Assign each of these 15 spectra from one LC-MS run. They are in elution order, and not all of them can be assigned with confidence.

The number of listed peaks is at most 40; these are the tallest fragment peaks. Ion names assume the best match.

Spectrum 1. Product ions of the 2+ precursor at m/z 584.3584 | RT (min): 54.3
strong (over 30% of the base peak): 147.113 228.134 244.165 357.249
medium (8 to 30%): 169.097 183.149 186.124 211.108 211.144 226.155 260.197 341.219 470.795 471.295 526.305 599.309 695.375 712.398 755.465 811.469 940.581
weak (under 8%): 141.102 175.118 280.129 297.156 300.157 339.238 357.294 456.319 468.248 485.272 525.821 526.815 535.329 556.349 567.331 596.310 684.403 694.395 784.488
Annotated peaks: [(147.11, "y1"), (183.15, "int. PL-CO"), (211.11, "b2-NH3"), (211.14, "int. PL"), (228.13, "b2"), (260.20, "y2"), (300.16, "b5²⁺"), (339.24, "y3-H2O"), (357.25, "y3"), (456.32, "y4"), (470.80, "y8²⁺"), (485.27, "int. K(+57.02)GEL"), (525.82, "y9-H2O²⁺"), (526.31, "y9-NH3²⁺"), (599.31, "b5"), (684.40, "a6"), (695.38, "b6-NH3"), (712.40, "b6"), (755.47, "y7"), (811.47, "b7"), (940.58, "y8")]
Best match: VQK(+57.02)GELVPLK
Est. probability: 75%
Precursor neutral mass: 1166.702 Da

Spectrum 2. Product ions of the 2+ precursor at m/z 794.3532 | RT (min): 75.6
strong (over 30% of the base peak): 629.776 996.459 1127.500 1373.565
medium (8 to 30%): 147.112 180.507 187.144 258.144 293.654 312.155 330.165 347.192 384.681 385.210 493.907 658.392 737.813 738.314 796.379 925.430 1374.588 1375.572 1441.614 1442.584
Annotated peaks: [(147.11, "y1"), (187.14, "a2"), (312.16, "b3-H2O"), (330.17, "b3"), (629.78, "y12²⁺"), (737.81, "y14²⁺"), (738.31, "y14²⁺ isotope"), (796.38, "y8"), (925.43, "y9"), (996.46, "y10"), (1127.50, "y11"), (1373.57, "y13")]
Best match: ITDMMAESAPTAAEK + a sodium ion in place of a proton (+21.982 Da) (site open)
Est. probability: 90%
From protein: Flagellar motor switch protein FliG C-terminal domain-containing protein (B9G79_14110, A0A1Z3NB04); Organism: Bdellovibrio bacteriovorus; Precursor neutral mass: 1586.692 Da

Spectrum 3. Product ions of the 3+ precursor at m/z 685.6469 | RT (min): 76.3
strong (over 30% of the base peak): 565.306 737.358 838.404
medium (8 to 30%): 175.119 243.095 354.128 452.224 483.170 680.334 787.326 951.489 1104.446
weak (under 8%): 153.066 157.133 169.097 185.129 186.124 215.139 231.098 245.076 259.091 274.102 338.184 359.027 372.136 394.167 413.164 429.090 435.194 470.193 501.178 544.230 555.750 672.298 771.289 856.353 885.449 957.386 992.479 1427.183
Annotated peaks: [(175.12, "y1"), (215.14, "int. LT"), (231.10, "int. TE"), (245.08, "b2"), (274.10, "int. TGD"), (338.18, "y2"), (394.17, "b6²⁺"), (413.16, "b3-NH3"), (435.19, "y3-NH3"), (452.22, "y3"), (544.23, "b4"), (565.31, "y4"), (672.30, "b5"), (680.33, "y5"), (737.36, "y6"), (787.33, "b6"), (838.40, "y7"), (856.35, "b7-H2O"), (951.49, "y8"), (957.39, "b8-H2O"), (1104.45, "b9")]
Best match: DEK(+57.02)NQDSTELTGDINYR
Est. probability: 75%
Precursor neutral mass: 2053.919 Da

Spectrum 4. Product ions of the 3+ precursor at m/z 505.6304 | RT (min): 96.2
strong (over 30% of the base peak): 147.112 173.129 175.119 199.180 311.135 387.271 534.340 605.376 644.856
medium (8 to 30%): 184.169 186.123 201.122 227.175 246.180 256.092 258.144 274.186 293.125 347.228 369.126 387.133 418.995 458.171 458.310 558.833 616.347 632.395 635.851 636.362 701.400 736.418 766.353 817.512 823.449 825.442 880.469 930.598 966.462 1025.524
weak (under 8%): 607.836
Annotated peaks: [(147.11, "y1"), (199.18, "a2"), (227.18, "b2"), (246.18, "y2"), (347.23, "y3"), (607.84, "y11-NH3²⁺"), (616.35, "y11²⁺"), (632.40, "y6"), (635.85, "y12-H2O²⁺"), (644.86, "y12²⁺"), (701.40, "y13²⁺")]
Best match: ILGNGELK(+58.01)TALTVK
Est. probability: 70%
Precursor neutral mass: 1513.869 Da

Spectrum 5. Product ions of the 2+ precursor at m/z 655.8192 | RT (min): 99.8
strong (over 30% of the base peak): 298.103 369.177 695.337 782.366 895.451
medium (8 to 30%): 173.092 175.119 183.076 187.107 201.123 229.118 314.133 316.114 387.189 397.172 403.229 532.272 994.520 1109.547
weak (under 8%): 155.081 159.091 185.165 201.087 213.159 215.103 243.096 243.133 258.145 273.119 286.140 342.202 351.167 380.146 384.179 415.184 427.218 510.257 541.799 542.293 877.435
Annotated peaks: [(173.09, "a2"), (175.12, "y1"), (183.08, "b2-H2O"), (185.17, "int. VL-CO"), (187.11, "int. DV-CO"), (201.09, "b2"), (201.12, "int. LS"), (213.16, "int. VL"), (215.10, "int. DV"), (229.12, "int. ID"), (243.13, "int. EI"), (273.12, "y2-NH3"), (286.14, "int. ADV"), (298.10, "b3-H2O"), (316.11, "b3"), (380.15, "int. SYE"), (387.19, "a4"), (397.17, "b4-H2O"), (403.23, "y3"), (415.18, "b4"), (510.26, "b5-H2O"), (532.27, "y4"), (695.34, "y5"), (782.37, "y6"), (877.44, "y7-H2O"), (895.45, "y7"), (994.52, "y8"), (1109.55, "y9")]
Best match: EADVLSYEIDR selected as M+1
Est. probability: 99%
Calculated monoisotopic mass: 1308.6198 Da; Intensity explained: 86%; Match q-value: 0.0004; From protein: DUF3108 domain-containing protein (Bd2103, Q6MLB1); Organism: Bdellovibrio bacteriovorus; Precursor neutral mass: 1309.624 Da (M+1 peak)

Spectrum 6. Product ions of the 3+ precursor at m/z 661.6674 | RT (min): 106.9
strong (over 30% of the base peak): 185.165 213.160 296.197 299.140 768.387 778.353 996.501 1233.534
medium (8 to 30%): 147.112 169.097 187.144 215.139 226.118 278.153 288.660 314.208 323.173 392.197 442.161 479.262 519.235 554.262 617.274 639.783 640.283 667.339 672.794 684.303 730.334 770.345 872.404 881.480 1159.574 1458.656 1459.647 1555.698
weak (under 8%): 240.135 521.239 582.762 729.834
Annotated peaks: [(147.11, "y1"), (185.17, "a2"), (187.14, "int. TL-CO"), (213.16, "b2"), (215.14, "int. TL"), (226.12, "int. PQ"), (278.15, "y2"), (296.20, "b3-H2O"), (314.21, "b3"), (323.17, "int. PPQ"), (392.20, "y3"), (521.24, "y4"), (617.27, "y9²⁺"), (672.79, "y10-NH3²⁺"), (684.30, "y5"), (729.83, "y11²⁺"), (730.33, "y11²⁺ isotope"), (778.35, "y12²⁺"), (1233.53, "y9"), (1458.66, "y11"), (1459.65, "y11 isotope"), (1555.70, "y12")]
Best match: LVTLPPQPWEHYENMK selected as M+1
Est. probability: 99%
Calculated monoisotopic mass: 1980.9768 Da; Intensity explained: 58%; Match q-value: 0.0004; From protein: Haloacid dehalogenase (B9G79_17295, A0A1Z3NCN5); Organism: Bdellovibrio bacteriovorus; Precursor neutral mass: 1981.980 Da (M+1 peak)

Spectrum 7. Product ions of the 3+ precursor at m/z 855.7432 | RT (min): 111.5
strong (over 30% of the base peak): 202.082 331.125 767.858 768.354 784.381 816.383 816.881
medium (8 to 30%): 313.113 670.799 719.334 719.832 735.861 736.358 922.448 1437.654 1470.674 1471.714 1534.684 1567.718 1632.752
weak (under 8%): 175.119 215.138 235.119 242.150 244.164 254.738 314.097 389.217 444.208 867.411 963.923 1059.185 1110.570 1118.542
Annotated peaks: [(175.12, "y1"), (202.08, "b2"), (215.14, "int. LT"), (235.12, "int. PH"), (242.15, "int. IQ"), (313.11, "b3-H2O"), (314.10, "b3-NH3"), (331.13, "b3"), (389.22, "int. IQF"), (444.21, "b4"), (670.80, "y10²⁺"), (719.33, "b6"), (767.86, "y12²⁺"), (768.35, "y12²⁺ isotope"), (784.38, "y13-CH4SO²⁺"), (816.38, "y13²⁺"), (816.88, "y13²⁺ isotope"), (1437.65, "y11"), (1534.68, "y12")]
Best match: NSEIQFLTPPPHSYYEM(+15.99)IPER selected as M+1
Est. probability: 90%
Calculated monoisotopic mass: 2563.2053 Da; Intensity explained: 75%; Precursor neutral mass: 2564.208 Da (M+1 peak)

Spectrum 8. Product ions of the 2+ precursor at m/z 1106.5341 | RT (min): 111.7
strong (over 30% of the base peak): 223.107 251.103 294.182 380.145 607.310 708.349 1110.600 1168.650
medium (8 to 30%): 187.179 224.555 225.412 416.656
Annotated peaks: [(223.11, "a2"), (251.10, "b2"), (294.18, "y2"), (380.15, "b3"), (607.31, "y5")]
Best match: SYEISYNGEPLHLTPSEFK selected as M+1
Est. probability: 85%
Calculated monoisotopic mass: 2210.0532 Da; Intensity explained: 62%; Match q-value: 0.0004; From protein: DNA-binding response regulator PhoB (phoB, Q6MP48); Organism: Bdellovibrio bacteriovorus; Precursor neutral mass: 2211.054 Da (M+1 peak)

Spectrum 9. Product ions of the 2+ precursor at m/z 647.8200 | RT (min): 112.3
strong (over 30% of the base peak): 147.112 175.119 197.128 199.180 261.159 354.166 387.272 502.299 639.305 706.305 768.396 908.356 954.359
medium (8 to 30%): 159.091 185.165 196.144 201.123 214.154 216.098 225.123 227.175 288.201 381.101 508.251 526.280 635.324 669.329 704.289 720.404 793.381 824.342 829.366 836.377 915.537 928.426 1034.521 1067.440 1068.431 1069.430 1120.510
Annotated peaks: [(175.12, "y1"), (216.10, "a2"), (288.20, "y2"), (381.10, "b3"), (387.27, "y3"), (502.30, "y4"), (526.28, "y9²⁺"), (639.31, "p-NH3²⁺"), (908.36, "b8"), (1034.52, "y9-NH3"), (1120.51, "b10")]
Best match: NEDEALVDVLR with a sodium ion in place of a proton (+21.982 Da) (unlocalised)
Est. probability: 90%
Precursor neutral mass: 1293.625 Da

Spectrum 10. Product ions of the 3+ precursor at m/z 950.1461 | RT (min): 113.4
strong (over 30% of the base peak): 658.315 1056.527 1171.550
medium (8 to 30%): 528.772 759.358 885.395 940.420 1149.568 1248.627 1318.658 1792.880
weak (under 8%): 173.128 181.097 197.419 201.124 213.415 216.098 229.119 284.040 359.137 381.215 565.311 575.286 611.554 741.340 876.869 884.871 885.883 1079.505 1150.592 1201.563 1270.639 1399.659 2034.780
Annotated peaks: [(173.13, "int. LS-CO"), (201.12, "int. LS"), (229.12, "int. EV"), (528.77, "y9²⁺"), (575.29, "b11²⁺"), (658.32, "y5"), (741.34, "y6-H2O"), (759.36, "y6"), (1056.53, "y9"), (1149.57, "b11"), (1171.55, "y10"), (1248.63, "b12"), (1270.64, "y11"), (1318.66, "b13-NH3"), (1399.66, "y12")]
Best match: GDNANLSVHQIVSIEVDPTVTPEQER selected as M+1
Est. probability: 90%
Calculated monoisotopic mass: 2846.4046 Da; Intensity explained: 72%; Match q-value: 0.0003; From protein: Isoleucine--tRNA ligase (ileS, Q6MKX0); Organism: Bdellovibrio bacteriovorus; Precursor neutral mass: 2847.416 Da (M+1 peak)

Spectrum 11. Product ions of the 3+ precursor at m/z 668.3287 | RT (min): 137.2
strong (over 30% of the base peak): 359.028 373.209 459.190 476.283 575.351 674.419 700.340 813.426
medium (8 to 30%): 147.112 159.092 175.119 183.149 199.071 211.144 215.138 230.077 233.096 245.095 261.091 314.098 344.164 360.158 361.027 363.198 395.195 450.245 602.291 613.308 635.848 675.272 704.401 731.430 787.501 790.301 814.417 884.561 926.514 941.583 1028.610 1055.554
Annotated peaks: [(175.12, "y1"), (233.10, "a2"), (261.09, "b2"), (360.16, "b3"), (450.25, "y3"), (602.29, "b5"), (613.31, "y4"), (700.34, "y5"), (813.43, "y6"), (926.51, "y7"), (1055.55, "y8")]
Best match: MEVIENTEELLSYFQR selected as M+2
Est. probability: 99%
Calculated monoisotopic mass: 1999.9561 Da; Intensity explained: 28%; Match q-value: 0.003; From protein: Carbamoyl phosphate synthase large subunit (carB, A0A1Z3NB39); Organism: Bdellovibrio bacteriovorus; Precursor neutral mass: 2001.964 Da (M+2 peak)

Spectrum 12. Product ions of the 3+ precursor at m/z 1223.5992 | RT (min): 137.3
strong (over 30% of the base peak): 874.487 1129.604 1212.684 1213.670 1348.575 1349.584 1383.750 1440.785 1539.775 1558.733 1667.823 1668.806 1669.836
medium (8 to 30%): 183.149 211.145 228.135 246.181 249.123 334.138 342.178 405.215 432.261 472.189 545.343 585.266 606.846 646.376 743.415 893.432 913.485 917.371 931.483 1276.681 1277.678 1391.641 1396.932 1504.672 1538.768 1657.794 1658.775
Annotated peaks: [(246.18, "y2"), (249.12, "a2"), (334.14, "b3"), (342.18, "int. VQN"), (432.26, "y3"), (472.19, "int. PMNE"), (545.34, "y4"), (893.43, "b16²⁺"), (1129.60, "y9"), (1276.68, "y10"), (1277.68, "y10 isotope"), (1348.58, "b12"), (1349.58, "b12 isotope"), (1504.67, "b26²⁺"), (1538.77, "y12"), (1539.78, "y12 isotope"), (1558.73, "b14"), (1657.79, "b15"), (1667.82, "y13")]
Best match: FEGVSFTHEGQEPIVQNVEFDFPMNEILWVK selected as M+3
Est. probability: 85%
Other contenders: FEGVTFTHEGQDPIVQNVEFDFPMNEILWVK selected as M+3 (5%)
Calculated monoisotopic mass: 3664.7548 Da; Intensity explained: 48%; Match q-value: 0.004; From protein: ABC transporter ATP-binding protein (B9G79_10185, A0A1Z3N8W2); Organism: Bdellovibrio bacteriovorus; Precursor neutral mass: 3667.776 Da (M+3 peak)

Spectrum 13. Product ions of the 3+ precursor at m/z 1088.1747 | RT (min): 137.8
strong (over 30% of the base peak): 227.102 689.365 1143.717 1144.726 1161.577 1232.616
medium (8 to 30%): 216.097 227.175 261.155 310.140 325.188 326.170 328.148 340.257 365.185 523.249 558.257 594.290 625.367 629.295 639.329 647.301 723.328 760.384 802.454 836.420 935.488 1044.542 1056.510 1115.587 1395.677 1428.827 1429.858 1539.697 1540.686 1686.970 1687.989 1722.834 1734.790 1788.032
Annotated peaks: [(261.16, "y2"), (310.14, "int. PET-H2O"), (326.17, "int. PEV"), (328.15, "int. PET"), (523.25, "y4"), (558.26, "b5-H2O"), (594.29, "y5"), (629.30, "b6-H2O"), (647.30, "b6"), (723.33, "y6"), (760.38, "b7"), (836.42, "y7"), (935.49, "y8"), (1161.58, "y10"), (1232.62, "y11"), (1395.68, "y12"), (1539.70, "b14"), (1722.83, "y15")]
Best match: ELADFALGESQTNYPETYAPEVLEAFDNK selected as M+1
Est. probability: 85%
Calculated monoisotopic mass: 3260.5037 Da; Intensity explained: 45%; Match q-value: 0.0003; From protein: NADPH-dependent 7-cyano-7-deazaguanine reductase (queF, Q6MRJ2); Organism: Bdellovibrio bacteriovorus; Precursor neutral mass: 3261.502 Da (M+1 peak)

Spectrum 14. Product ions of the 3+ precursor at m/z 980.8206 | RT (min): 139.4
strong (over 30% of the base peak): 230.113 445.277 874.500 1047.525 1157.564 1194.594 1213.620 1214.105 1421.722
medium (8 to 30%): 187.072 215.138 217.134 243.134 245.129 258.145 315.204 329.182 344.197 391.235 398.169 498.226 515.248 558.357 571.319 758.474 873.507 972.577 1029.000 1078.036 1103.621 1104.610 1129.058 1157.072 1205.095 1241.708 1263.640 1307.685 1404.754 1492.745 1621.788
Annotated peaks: [(187.07, "b2"), (230.11, "int. GTA"), (258.15, "y2-NH3"), (329.18, "int. TQV"), (398.17, "b4-H2O"), (445.28, "y4"), (498.23, "b5-NH3"), (515.25, "b5"), (558.36, "y5"), (758.47, "y7"), (873.51, "y8"), (972.58, "y9"), (1078.04, "y20²⁺"), (1103.62, "y10"), (1157.07, "y22²⁺"), (1157.56, "y22²⁺ isotope"), (1205.10, "y23-NH3²⁺"), (1213.62, "y23²⁺")]
Best match: GETQVLGTVTLGTADDEQMVDSLLGLQK with a sodium ion in place of a proton (+21.982 Da); the site is not settled
Est. probability: 40%
Precursor neutral mass: 2939.440 Da

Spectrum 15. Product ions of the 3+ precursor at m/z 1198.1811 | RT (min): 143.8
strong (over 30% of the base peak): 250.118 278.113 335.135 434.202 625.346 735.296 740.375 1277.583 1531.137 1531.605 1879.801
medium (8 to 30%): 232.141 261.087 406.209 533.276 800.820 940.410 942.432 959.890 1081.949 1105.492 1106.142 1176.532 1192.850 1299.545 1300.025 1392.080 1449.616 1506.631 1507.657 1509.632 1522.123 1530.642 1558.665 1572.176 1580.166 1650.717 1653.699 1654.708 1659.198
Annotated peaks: [(232.14, "y2"), (250.12, "a2"), (261.09, "b2-NH3"), (278.11, "b2"), (335.14, "b3"), (406.21, "a4"), (434.20, "b4"), (533.28, "b5"), (625.35, "y5"), (740.38, "y6"), (940.41, "y17²⁺"), (942.43, "y8"), (1105.49, "y9"), (1176.53, "y10"), (1277.58, "y11"), (1299.55, "y23²⁺"), (1449.62, "y13"), (1506.63, "y14"), (1522.12, "y27-NH3²⁺"), (1530.64, "y27²⁺"), (1531.14, "y27²⁺ isotope"), (1580.17, "y28²⁺"), (1653.70, "y15"), (1654.71, "y15 isotope"), (1879.80, "y17")]
Best match: NYGVVYDALGYTDMLPEFGGDTAYSDDFFVGR with a potassium ion in place of a proton (+37.956 Da); the site is not settled
Est. probability: 90%
From protein: Outer membrane porin F (ompF, P02931); Organism: Escherichia coli; Precursor neutral mass: 3591.521 Da

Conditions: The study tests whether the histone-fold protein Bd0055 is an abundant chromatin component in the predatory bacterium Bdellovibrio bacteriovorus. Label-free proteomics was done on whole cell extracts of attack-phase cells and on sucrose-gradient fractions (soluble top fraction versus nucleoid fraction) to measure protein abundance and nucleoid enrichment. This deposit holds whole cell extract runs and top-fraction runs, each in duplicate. The sample: organism: Bdellovibrio bacteriovorus; material: cells; extract: whole cell extract; method: Q Exactive, HCD, 120 min gradient. The protease used was trypsin. The spectra were recorded with HCD fragmentation.